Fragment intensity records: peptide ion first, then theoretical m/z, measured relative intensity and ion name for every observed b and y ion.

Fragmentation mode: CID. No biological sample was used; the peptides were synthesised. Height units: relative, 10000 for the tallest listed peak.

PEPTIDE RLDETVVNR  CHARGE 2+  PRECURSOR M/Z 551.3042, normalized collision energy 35
1) mass=175.119, height=1333 = y1
2) mass=270.192, height=667 = b2
3) mass=289.162, height=222 = y2
4) mass=385.219, height=8667 = b3
5) mass=388.230, height=444 = y3
6) mass=487.299, height=667 = y4
7) mass=514.262, height=2666 = b4
8) mass=588.346, height=3999 = y5
9) mass=615.310, height=889 = b5
10) mass=714.378, height=3333 = b6
11) mass=717.389, height=10000 = y6
12) mass=813.446, height=3555 = b7
13) mass=832.416, height=2444 = y7
14) mass=927.489, height=3555 = b8
15) mass=945.500, height=2888 = y8

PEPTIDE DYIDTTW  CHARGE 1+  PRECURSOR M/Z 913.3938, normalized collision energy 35
1) mass=279.098, height=444 = b2
2) mass=306.145, height=333 = y2
3) mass=392.182, height=1111 = b3
4) mass=407.193, height=555 = y3
5) mass=507.209, height=667 = b4
6) mass=522.219, height=1222 = y4
7) mass=608.256, height=4333 = b5
8) mass=635.304, height=889 = y5
9) mass=709.304, height=10000 = b6
10) mass=798.367, height=222 = y6

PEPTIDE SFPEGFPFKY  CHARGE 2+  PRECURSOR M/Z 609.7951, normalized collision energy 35
1) mass=235.108, height=400 = b2
2) mass=310.176, height=100 = y2
3) mass=492.745, height=10000 = y8++
4) mass=554.297, height=800 = y4
5) mass=665.293, height=400 = b6
6) mass=758.387, height=200 = y6
7) mass=909.414, height=200 = b8
8) mass=984.483, height=1700 = y8
9) mass=1037.509, height=300 = b9

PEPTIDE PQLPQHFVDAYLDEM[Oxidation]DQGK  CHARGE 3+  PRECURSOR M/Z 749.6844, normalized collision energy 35
1) mass=226.119, height=700 = b2
2) mass=332.193, height=500 = y3
3) mass=339.203, height=1700 = b3
4) mass=351.190, height=700 = b6++
5) mass=419.666, height=300 = y7++
6) mass=424.724, height=1899 = b7++
7) mass=436.255, height=100 = b4
8) mass=447.220, height=900 = y4
9) mass=474.259, height=1801 = b8++
10) mass=476.208, height=900 = y8++
11) mass=531.772, height=3799 = b9++
12) mass=557.740, height=600 = y9++
13) mass=564.314, height=800 = b5
14) mass=567.291, height=3000 = b10++
15) mass=593.258, height=500 = y10++
16) mass=594.255, height=1000 = y5
17) mass=648.822, height=8799 = b11++
18) mass=650.772, height=200 = y11++
19) mass=700.306, height=200 = y12++
20) mass=701.373, height=1500 = b6
21) mass=705.364, height=6499 = b12++
22) mass=723.298, height=2800 = y6
23) mass=762.878, height=2400 = b13++
24) mass=773.840, height=900 = y13++
25) mass=827.399, height=1100 = b14++
26) mass=838.325, height=10000 = y7
27) mass=842.370, height=900 = y14++
28) mass=848.441, height=500 = b7
29) mass=900.917, height=800 = b15++
30) mass=906.399, height=100 = y15++
31) mass=947.510, height=1200 = b8
32) mass=951.409, height=6401 = y8
33) mass=954.925, height=5200 = y16++
34) mass=958.430, height=2700 = b16++
35) mass=1011.467, height=4299 = y17++
36) mass=1022.459, height=3501 = b17++
37) mass=1050.970, height=900 = b18++
38) mass=1062.537, height=600 = b9
39) mass=1075.497, height=400 = y18++
40) mass=1114.472, height=2400 = y9
41) mass=1133.574, height=1300 = b10
42) mass=1185.509, height=1700 = y10
43) mass=1296.637, height=800 = b11
44) mass=1300.536, height=1899 = y11
45) mass=1399.605, height=600 = y12
46) mass=1409.721, height=400 = b12
47) mass=1546.673, height=100 = y13

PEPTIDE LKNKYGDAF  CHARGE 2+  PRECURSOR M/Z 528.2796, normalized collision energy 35
1) mass=166.086, height=500 = y1
2) mass=237.123, height=500 = y2
3) mass=242.186, height=1200 = b2
4) mass=242.666, height=400 = b4++
5) mass=356.229, height=500 = b3
6) mass=409.172, height=200 = y4
7) mass=410.222, height=1300 = b7++
8) mass=445.740, height=3501 = b8++
9) mass=471.738, height=3201 = y8++
10) mass=484.324, height=1300 = b4
11) mass=572.235, height=800 = y5
12) mass=647.388, height=300 = b5
13) mass=700.330, height=700 = y6
14) mass=704.409, height=200 = b6
15) mass=814.373, height=10000 = y7
16) mass=819.436, height=1700 = b7
17) mass=890.473, height=800 = b8
18) mass=942.468, height=300 = y8